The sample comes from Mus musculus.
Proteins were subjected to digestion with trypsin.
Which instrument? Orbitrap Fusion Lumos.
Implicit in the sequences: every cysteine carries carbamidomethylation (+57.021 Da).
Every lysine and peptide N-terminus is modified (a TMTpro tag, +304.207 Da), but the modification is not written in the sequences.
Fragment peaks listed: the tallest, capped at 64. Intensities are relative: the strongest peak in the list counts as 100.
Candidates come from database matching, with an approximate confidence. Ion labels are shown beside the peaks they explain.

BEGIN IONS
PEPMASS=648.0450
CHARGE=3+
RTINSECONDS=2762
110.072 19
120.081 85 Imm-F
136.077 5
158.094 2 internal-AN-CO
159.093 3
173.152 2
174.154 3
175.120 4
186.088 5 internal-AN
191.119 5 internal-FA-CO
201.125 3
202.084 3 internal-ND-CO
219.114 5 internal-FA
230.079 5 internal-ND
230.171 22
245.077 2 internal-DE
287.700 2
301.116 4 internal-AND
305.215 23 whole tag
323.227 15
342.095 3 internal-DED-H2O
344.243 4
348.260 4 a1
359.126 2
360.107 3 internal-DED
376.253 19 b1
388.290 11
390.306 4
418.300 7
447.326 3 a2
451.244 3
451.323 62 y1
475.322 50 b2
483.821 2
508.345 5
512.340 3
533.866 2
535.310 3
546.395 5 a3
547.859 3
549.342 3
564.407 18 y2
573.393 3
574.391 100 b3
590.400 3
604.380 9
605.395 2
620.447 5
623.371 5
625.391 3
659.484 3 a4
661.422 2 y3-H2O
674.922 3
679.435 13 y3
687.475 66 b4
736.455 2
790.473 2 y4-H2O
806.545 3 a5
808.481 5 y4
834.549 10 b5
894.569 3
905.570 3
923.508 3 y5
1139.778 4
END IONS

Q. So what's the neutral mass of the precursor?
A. The expression (m/z − 1.00728) × 3 evaluates to 1941.113 Da.

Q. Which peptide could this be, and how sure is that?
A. AVVIFANDEDIK
Chance of being right: 99%

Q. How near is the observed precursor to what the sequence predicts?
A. Calculated m/z 648.0429 implies an error of +3.3 ppm.

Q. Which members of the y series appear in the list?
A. y1, y2, y3, y4 and y5.

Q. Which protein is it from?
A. Metabotropic glutamate receptor 7 (Grm7, Q68ED2), residues 282 to 293.